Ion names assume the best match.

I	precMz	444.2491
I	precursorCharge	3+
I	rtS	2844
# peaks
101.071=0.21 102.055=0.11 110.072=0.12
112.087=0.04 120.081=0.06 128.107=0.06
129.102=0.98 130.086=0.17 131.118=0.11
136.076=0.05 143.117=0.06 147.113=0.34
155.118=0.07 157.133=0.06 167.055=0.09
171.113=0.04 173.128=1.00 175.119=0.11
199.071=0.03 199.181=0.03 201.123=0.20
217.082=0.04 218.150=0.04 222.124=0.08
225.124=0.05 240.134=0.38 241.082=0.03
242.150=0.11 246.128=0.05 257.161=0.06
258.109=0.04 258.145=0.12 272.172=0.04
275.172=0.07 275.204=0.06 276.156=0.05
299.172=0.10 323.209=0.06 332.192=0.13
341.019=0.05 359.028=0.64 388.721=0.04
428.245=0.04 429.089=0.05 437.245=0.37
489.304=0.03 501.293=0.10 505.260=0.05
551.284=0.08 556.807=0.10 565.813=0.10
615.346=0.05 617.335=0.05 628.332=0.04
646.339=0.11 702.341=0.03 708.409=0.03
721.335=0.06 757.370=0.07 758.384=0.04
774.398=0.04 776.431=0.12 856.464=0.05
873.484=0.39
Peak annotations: 147.11 -> y1, 276.16 -> y2, 551.28 -> y4, 776.43 -> y6, 388.72 -> y6^2, 873.48 -> y7, 437.25 -> y7^2, 501.29 -> y8^2, 565.81 -> y9^2, 615.35 -> y10^2, 201.12 -> b2, 129.10 -> y1-H2O, 130.09 -> y1-NH3, 258.15 -> y2-H2O, 856.46 -> y7-NH3, 428.25 -> y7-H2O^2, 556.81 -> y9-H2O^2, 173.13 -> a2, 258.11 -> internal-QE, 323.21 -> internal-KPP, 101.07 -> Q immonium, 102.06 -> E immonium, 120.08 -> F immonium
ID: TVEKPPKFQEK 99%
Modifications: none | Theoretical neutral mass: 1329.7293 Da | Error: -2.8 ppm | Bond coverage: 8 of 10 | Source protein: Spectrin beta chain, erythrocytic (SPTB, P11277) | Precursor neutral mass: 1329.725 Da | Order taken from the database: P6-K7, F8-Q9

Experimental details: Taxon: Homo sapiens. Conditions of this sample: strain: primary erythroid progenitor (CFU-E) cells; material: whole cell lysate; clinical group: healthy donor; treatment: unstimulated, growth factor deprived; method: label-free LC-MS/MS, Q Exactive. enzyme=trypsin. Fragmentation technique: HCD.